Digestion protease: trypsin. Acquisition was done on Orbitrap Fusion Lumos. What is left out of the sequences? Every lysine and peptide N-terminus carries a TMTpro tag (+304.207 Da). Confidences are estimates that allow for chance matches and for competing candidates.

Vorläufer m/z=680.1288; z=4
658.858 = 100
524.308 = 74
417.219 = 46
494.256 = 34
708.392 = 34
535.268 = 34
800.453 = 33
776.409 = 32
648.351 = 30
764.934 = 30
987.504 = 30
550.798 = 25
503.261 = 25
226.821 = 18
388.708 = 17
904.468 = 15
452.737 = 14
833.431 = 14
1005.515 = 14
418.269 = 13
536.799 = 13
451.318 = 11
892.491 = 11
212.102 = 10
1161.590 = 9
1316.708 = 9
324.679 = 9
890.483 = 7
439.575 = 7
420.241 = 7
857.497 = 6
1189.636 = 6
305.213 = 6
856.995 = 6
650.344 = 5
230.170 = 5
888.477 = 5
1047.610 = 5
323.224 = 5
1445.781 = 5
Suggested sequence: N[Deamidated]DLQGATLAIVPGDPDRVEK
Est. probability: 99%
Other candidates: nothing close
PTMs: deamidation on N1; Molecular formula: C106[13C]14H199N27[15N]4O39; Intensity explained: 67%; Cleavages seen: 14 of 19; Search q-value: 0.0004; Order not shown by the fragments: P12-D14, P15-D16, R17-E19
Ion assignments: 305.213 intact tag, 418.269 y4^2, 420.241 b1, 439.575 y9^3, 451.318 y1, 524.308 y6^2, 535.268 b2, 648.351 b3, 650.344 y9-NH3^2, 658.858 y9^2, 708.392 y10^2, 764.934 y11^2, 776.409 b4, 800.453 y12^2, 833.431 b5, 856.995 y13^2, 857.497 y13^2 M+1, 904.468 b6, 987.504 b7-H2O, 1005.515 b7, 1047.610 y6, 1189.636 b9, 1316.708 y9